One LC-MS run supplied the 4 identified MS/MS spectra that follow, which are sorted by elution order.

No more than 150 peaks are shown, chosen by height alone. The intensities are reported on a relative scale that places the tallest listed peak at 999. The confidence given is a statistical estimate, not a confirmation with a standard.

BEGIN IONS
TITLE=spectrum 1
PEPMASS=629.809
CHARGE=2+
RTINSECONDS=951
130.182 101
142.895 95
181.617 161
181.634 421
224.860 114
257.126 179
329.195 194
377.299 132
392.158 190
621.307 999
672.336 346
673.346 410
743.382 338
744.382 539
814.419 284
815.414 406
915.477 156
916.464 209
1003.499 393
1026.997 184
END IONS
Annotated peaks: 329.195 [y3], 743.382 [y8], 814.419 [y9], 915.477 [y10], 257.126 [b3]
Best match: QGASTAAGNATPGR
ID confidence: 0.90

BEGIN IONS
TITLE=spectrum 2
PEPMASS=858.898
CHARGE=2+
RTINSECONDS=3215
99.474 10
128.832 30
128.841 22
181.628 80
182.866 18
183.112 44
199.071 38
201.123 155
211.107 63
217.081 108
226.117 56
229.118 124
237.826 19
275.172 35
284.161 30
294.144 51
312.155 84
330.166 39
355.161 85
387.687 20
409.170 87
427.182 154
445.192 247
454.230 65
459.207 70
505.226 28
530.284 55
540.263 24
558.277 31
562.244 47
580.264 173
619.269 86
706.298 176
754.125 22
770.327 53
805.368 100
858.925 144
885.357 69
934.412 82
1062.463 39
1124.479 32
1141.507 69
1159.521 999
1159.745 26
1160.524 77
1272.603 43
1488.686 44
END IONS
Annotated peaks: 275.172 [y3], 505.226 [y5], 562.244 [y6], 619.269 [y7], 706.298 [y8], 805.368 [y9], 934.412 [y10], 1062.463 [y11], 1159.521 [y12], 580.264 [y12++], 1272.603 [y13], 1488.686 [y15], 229.118 [b2], 330.166 [b3], 445.192 [b4], 558.277 [b5], 1141.507 [y12-H2O], 211.107 [b2-H2O], 312.155 [b3-H2O], 427.182 [b4-H2O], 540.263 [b5-H2O], 201.123 [a2], 530.284 [a5], 199.071 [TD-H2O internal], 217.081 [TD internal], 226.117 [PQ internal], 355.161 [PQE internal], 454.230 [DIPQ internal], 1160.524 [y12 M+1]
Best match: EVTDIPQEVSGGDDGAK
ID confidence: 0.99

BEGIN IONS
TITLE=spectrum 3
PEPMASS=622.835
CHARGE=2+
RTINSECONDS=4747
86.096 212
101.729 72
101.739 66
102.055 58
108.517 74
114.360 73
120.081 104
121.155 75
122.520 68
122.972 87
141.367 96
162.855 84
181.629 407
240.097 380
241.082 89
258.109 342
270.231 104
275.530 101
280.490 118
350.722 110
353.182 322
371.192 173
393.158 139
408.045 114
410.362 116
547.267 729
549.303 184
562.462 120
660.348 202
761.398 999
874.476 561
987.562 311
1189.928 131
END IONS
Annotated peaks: 547.267 [y5], 660.348 [y6], 761.398 [y7], 874.476 [y8], 987.562 [y9], 258.109 [b2], 371.192 [b3], 549.303 [y10-H2O++], 240.097 [b2-H2O], 241.082 [b2-NH3], 353.182 [b3-H2O], 102.055 [a1], 86.096 [immonium L/I]
Best match: EQLITIPMGSR
ID confidence: 0.99

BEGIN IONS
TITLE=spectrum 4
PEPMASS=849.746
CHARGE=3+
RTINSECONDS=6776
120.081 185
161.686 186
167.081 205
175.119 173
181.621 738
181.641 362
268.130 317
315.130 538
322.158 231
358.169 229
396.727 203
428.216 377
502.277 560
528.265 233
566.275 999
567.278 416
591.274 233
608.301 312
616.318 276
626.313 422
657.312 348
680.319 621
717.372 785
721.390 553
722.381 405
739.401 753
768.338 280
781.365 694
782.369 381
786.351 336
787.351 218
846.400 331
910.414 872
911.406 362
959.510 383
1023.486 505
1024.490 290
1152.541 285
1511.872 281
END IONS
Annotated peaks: 175.119 [y1], 322.158 [y2], 566.275 [y4], 680.319 [y5], 781.365 [y6], 910.414 [y7], 1023.486 [y8], 1152.541 [y9], 315.130 [b3], 428.216 [b4], 626.313 [b6], 739.401 [b7], 502.277 [y4-CH4SO], 616.318 [y5-CH4SO], 717.372 [y6-CH4SO], 608.301 [b6-H2O], 721.390 [b7-H2O], 722.381 [b7-NH3], 528.265 [PSTLE internal], 657.312 [PSTLEE internal], 120.081 [immonium F], 567.278 [y4 M+1], 782.369 [y6 M+1], 1024.490 [y8 M+1]
Best match: QADLPTIPSTLEEELETNPFM(+15.99)R
ID confidence: 0.99

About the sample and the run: The sample under study is from Arabidopsis thaliana. Digestion protease: trypsin. Peptides were fragmented with HCD and the spectra were recorded on Orbitrap Fusion.